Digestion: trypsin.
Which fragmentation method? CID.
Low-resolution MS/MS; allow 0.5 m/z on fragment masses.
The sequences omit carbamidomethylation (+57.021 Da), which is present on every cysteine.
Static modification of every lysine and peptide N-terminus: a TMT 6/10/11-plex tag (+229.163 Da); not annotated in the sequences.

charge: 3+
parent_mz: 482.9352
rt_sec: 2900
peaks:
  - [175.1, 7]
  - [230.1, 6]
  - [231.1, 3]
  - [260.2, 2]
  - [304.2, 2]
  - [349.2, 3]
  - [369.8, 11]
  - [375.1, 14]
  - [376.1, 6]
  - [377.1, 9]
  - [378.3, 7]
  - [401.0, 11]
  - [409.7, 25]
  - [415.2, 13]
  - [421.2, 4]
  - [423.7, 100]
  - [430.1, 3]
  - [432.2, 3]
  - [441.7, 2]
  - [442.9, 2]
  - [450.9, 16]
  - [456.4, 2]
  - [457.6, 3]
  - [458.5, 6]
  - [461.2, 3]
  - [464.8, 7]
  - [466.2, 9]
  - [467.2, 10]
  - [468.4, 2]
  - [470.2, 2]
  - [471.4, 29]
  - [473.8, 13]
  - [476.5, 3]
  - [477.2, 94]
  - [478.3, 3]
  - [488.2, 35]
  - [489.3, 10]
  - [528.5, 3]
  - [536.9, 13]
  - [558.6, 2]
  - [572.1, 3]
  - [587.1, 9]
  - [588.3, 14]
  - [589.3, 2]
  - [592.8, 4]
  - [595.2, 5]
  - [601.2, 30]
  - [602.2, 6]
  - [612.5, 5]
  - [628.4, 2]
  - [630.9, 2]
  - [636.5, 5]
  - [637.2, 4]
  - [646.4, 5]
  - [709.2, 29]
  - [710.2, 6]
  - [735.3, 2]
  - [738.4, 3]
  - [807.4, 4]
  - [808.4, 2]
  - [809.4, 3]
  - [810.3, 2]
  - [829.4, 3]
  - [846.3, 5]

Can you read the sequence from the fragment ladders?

The precursor has m/z 482.9352 and charge 3+, which gives a neutral mass of 1445.784 Da.

y series | from C-terminus | start H2O + H+ (19.018):
y1 175.1: +156.1 = R
y3 375.1: +200.0 = a gap that may be A + E, or L/I + S, or T + V (this step gives no order)
y4 488.2: +113.1 = L/I
y5 601.2: +113.0 = L/I
y6 738.4: +137.2 = H
MH+ - last y ion: 708.4 = unidentified residues

Here is the b series, read from the N-terminus and starting from a proton (1.007):
b2 432.2: +431.2 = a gap that may be A + M, or D + S, or T + T, after taking off the terminal +229.16 (this step gives no order)
b3 595.2: +163.0 = Y
b4 709.2: +114.0 = N
b5 846.3: +137.1 = H

What the steps support is [431.2]YNHLL[200.0]R; they leave the rest open. L = Leu or Ile.

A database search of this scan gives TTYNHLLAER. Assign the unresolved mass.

431.2: (+229.16)-TT, 431.258 by calculation
200.0: AE, 200.080 by calculation
The whole peptide comes to 1445.783 Da, against 1445.784 measured.

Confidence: near certain
Fragment annotation: b5(2+) at 423.7, y4 at 488.2, y5 at 601.2, b4 at 709.2, b6-H2O(2+) at 471.4, y3 at 375.1, b7(2+) at 536.9, y6(2+) at 369.8, y4 isotope at 489.3, y1 at 175.1, y5 isotope at 602.2, b4 isotope at 710.2, b3 at 595.2, b5 at 846.3, b2 at 432.2, y6 at 738.4